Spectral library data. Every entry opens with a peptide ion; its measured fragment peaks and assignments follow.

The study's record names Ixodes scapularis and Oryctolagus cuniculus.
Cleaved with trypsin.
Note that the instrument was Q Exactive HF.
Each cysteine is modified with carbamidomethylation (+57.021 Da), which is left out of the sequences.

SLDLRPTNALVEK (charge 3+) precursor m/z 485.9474
173.130;100 a2,
628.358;37 y11(2+),
570.844;26 y10(2+),
201.125;14 b2,
258.146;13 y2-H2O,
881.490;13,
122.082;11,
147.114;10 y1,
980.560;10,
129.103;10 y1-H2O,
768.404;9,
276.157;9 y2,
130.087;7 y1-NH3,
1109.603;6,
375.226;5 y3,
952.565;5,
128.108;4,
766.464;4,
240.136;4,
865.532;4,
871.494;4 y8,
385.219;4 internal DLR,
384.706;3,
994.575;3,
853.494;3,
229.120;3 internal LD,
653.378;3,
316.152;2 b3,
514.302;2 y9(2+),
619.848;2 y11-NH3(2+),
837.535;2,
697.368;2,
253.167;2,
120.082;2,
1081.610;2 b10,
441.249;2,
488.312;2 y4,
619.352;2 y11-H2O(2+),
684.901;1 y12(2+),
270.194;1 internal LR,
104.072;1,
102.056;1 immonium E,
562.337;1 y10-H2O(2+) isotope,
559.349;1 y5,
740.409;1,
222.126;1,
127.087;1,
561.836;1 y10-H2O(2+)
How sure: 0.99

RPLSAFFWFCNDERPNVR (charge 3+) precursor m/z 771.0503
385.719;100 y6(2+),
765.378;80 prec-NH3(3+),
1078.523;48 y17(2+) isotope,
321.198;40 y5(2+),
485.287;34 y4,
159.092;34 immonium W,
1541.708;33 b12,
439.331;32,
1078.024;31 y17(2+),
819.459;31 b7,
175.120;31 y1,
751.702;27,
765.048;23 prec-H2O(3+),
1055.517;21,
1005.536;20 b8,
326.245;18,
1328.612;17,
978.523;14,
1142.516;13 y9-NH3,
672.390;12 b6,
373.149;11,
1055.016;11,
1006.525;11,
973.441;10,
751.361;10,
187.146;10,
215.141;10,
657.402;10,
980.423;10,
1172.511;10,
933.518;10,
186.088;9,
1093.512;9,
753.415;9 y6-NH3,
982.469;9 y8-NH3,
759.704;8,
1289.563;8 y10-NH3,
166.087;8,
913.934;8 b14(2+),
959.447;8,
1192.586;7,
1524.705;7 b12-NH3,
472.220;7,
214.120;7 internal NV,
1670.748;7 b13,
1152.605;7 b9,
1126.556;7,
791.461;7 a7,
1069.023;7 b17(2+),
1029.994;7,
237.125;6,
585.307;6,
254.152;6,
1173.532;6,
242.152;6,
468.257;6 y4-NH3,
1525.684;6,
503.271;6 b8(2+),
1306.618;6 y10,
868.441;6 y7-NH3,
894.416;6,
1099.552;6,
741.047;5,
624.361;5 y5-NH3
How sure: 0.99

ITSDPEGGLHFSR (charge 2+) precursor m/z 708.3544
122.082;100,
104.072;17,
999.509;13 y9,
500.258;13 y9(2+),
773.411;7 y7,
187.145;7 a2,
215.141;6 b2,
150.077;6,
175.120;4 y1,
129.103;3,
1293.666;3,
216.099;3,
546.280;3 y4,
1201.575;3 y11,
136.077;3,
308.091;3,
142.123;3,
409.220;3 y3,
902.452;3 y8,
197.130;3 b2-H2O,
110.072;3 immonium H,
272.972;3,
315.169;3,
244.168;2,
304.115;2 internal TSD,
144.064;2,
1294.687;2,
323.098;2,
227.104;2,
416.301;2,
417.202;2 b4,
120.081;2 immonium F,
601.291;2 y11(2+),
199.109;2,
262.153;2 y2,
284.163;1 b3-H2O,
132.067;1,
1050.510;1,
716.394;1 y6,
557.774;1 y10(2+),
399.191;1 b4-H2O,
173.130;1,
171.078;1,
147.114;1,
731.341;1,
482.247;1,
643.305;1 b6,
169.135;1,
428.254;1,
116.072;1
How sure: 0.99

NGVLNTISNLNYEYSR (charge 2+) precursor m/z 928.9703
1145.532;100 y9,
271.142;86 b3,
930.914;46,
1346.746;36,
930.572;35,
1258.615;35 y10,
1473.699;31 y12,
556.241;27,
831.374;26 y6,
175.120;26 y1,
172.073;25 b2,
1058.494;24 y8,
1359.668;23 y11,
341.221;22,
865.463;22,
199.182;21,
1347.770;21,
1586.794;21 y13,
1301.598;20,
226.085;18,
554.256;18 y4,
425.217;18 y3,
136.077;18 immonium Y,
944.458;17 y7,
129.104;16,
346.223;15,
1077.628;15,
228.136;15 internal LN,
212.104;15,
1372.733;15,
303.216;15,
329.187;15 internal LNT,
254.116;14 b3-NH3,
1456.674;14 y12-NH3,
822.449;14,
1302.633;14,
244.094;14,
848.433;13,
227.177;13,
1057.482;13,
717.327;13 y5,
311.173;13 internal LNT-H2O,
920.441;13,
564.283;13,
662.297;12,
187.145;12,
1158.522;12,
582.296;12 b6-NH3,
794.419;12,
978.523;12,
1006.569;11,
751.407;11,
1049.569;11,
1389.743;11,
470.265;11,
216.099;11 internal NT,
243.146;10 a3,
996.485;10,
357.180;10,
931.244;10,
173.130;10,
572.225;9,
501.185;9,
226.121;9
How sure: 0.99